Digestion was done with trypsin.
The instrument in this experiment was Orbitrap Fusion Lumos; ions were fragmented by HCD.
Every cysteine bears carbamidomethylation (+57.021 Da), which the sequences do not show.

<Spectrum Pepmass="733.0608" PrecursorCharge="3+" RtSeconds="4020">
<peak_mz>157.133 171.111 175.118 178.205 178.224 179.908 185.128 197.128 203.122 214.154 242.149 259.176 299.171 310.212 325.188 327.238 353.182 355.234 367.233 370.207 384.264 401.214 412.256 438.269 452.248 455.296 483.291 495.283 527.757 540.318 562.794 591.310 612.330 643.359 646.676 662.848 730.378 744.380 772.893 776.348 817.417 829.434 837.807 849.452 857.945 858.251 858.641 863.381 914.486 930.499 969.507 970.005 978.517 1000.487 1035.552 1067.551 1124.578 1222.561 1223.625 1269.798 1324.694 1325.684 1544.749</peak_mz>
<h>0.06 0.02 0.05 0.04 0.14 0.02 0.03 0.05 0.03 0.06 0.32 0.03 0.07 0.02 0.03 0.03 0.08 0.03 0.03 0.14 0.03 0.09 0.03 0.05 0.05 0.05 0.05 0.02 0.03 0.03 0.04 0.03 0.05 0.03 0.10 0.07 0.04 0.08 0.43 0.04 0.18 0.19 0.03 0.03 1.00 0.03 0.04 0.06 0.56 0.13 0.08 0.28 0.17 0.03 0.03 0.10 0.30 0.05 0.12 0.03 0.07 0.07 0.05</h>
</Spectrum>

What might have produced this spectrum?
GAIQLGIGYTVGHLSSK[+114.0429]PER (very strong)

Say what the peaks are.
y15++ (857.945), y16++ (914.486), y13++ (772.893), b3 (242.149), y9 (1124.578), y17-NH3++ (970.005), y14++ (829.434), y6 (817.417), y17++ (978.517), b4 (370.207), y7 (930.499), y8 (1067.551), y3 (401.214), y12++ (744.380), b4-NH3 (353.182), y17-H2O++ (969.507), y11 (1324.694), y11++ (662.848), internal QLG (299.171), a3 (214.154), internal AI-CO (157.133), b5 (483.291), a5 (455.296), y10++ (612.330), y1 (175.118), y5 (730.378), y9++ (562.794), y4 (643.359), b6 (540.318), internal AI (185.128), internal IQLG (412.256), internal IQL (355.234), internal LG (171.111)

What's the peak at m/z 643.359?
m/z 643.359 is y4: the last 4 residues (KPER), charge 1+.

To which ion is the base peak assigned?
The m/z 857.945 peak is y15++, meaning the last 15 residues (GIGYTVGHLSSKPER), charge 2+.

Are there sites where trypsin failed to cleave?
No.